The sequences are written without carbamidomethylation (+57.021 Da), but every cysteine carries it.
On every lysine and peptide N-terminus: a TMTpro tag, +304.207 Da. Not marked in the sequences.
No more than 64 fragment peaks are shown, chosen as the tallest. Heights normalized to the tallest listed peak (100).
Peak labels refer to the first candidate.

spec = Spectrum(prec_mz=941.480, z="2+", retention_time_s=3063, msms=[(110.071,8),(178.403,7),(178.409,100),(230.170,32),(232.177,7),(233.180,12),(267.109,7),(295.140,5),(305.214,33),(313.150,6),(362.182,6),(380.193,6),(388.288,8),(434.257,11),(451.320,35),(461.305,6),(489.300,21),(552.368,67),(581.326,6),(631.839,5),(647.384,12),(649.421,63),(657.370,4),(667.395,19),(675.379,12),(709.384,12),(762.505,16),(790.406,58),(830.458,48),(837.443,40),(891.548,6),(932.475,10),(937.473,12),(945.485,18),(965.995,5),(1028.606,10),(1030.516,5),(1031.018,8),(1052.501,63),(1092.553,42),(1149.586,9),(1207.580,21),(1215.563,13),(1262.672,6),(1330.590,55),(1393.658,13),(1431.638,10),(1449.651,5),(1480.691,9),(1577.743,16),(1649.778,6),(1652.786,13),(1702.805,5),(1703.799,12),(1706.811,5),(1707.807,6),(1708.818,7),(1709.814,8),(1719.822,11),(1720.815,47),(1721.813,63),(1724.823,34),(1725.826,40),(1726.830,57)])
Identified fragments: 451.320 [y1]; 552.368 [y2]; 667.395 [y3]; 830.458 [y4]; 945.485 [y5]; 1092.553 [y6]; 1207.580 [y7]; 1393.658 [y8]; 1480.691 [y9]; 489.300 [b2]; 675.379 [b3]; 790.406 [b4]; 937.473 [b5]; 1052.501 [b6]; 1215.563 [b7]; 1330.590 [b8]; 1431.638 [b9]; 657.370 [b3-H2O]; 461.305 [a2]; 647.384 [a3]; 932.475 [parent-H2O 2+]; 305.214 [tag ion]
Plausible peptides: {"PSWDFDYDTK": "99%"}
Theoretical neutral mass: 1880.9442 Da
Intensity explained: 44%
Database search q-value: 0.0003
Protein: Protocadherin Fat 1 (FAT1, Q14517)
Position in protein: 4326-4335

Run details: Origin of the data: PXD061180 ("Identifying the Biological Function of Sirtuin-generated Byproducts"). Sample from Homo sapiens. The proteins were cleaved with trypsin. Precursors were fragmented using HCD; instrument: Orbitrap Fusion Lumos.